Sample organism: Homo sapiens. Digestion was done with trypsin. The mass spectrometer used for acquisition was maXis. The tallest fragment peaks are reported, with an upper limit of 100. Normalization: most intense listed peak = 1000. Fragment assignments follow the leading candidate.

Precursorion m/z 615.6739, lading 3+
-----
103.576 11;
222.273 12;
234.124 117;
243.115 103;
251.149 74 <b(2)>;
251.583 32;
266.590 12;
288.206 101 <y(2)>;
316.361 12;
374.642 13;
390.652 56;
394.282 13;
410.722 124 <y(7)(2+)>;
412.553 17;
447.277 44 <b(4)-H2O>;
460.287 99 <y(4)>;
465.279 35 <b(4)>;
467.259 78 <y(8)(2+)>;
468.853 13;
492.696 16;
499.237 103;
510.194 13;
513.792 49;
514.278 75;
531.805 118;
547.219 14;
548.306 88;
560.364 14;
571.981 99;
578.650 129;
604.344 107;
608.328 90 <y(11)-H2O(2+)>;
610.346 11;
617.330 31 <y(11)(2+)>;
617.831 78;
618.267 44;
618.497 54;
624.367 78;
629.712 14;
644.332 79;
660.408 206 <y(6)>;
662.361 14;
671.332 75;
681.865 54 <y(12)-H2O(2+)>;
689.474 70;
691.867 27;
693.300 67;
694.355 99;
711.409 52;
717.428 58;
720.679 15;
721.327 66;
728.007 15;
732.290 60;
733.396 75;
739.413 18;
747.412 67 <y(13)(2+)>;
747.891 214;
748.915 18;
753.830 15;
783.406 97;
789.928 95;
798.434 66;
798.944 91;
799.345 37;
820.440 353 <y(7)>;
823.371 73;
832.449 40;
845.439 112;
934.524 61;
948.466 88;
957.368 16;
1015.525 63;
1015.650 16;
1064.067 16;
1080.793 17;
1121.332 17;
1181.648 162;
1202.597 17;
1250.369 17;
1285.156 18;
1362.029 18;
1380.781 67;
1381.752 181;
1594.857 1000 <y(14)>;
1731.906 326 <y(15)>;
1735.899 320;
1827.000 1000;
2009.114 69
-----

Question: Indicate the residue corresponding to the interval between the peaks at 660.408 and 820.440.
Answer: Measured gap 160.032 versus residue mass 160.031: a match to cysteine (C) with carbamidomethylation.

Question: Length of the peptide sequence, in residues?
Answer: A total of 16 residues.

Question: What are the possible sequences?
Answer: LHTLFGDKLC(+57.02)TVATLR
Match probability: 99%

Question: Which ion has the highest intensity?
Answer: The signal at m/z 1594.857 is annotated y(14): the last 14 residues (TLFGDKLCTVATLR), charge 1+.

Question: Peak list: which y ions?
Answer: y2, y4, y6, y7, y8, y11, y13, y14 and y15.

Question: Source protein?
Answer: Albumin (ALB, P02768), residues 90 to 105.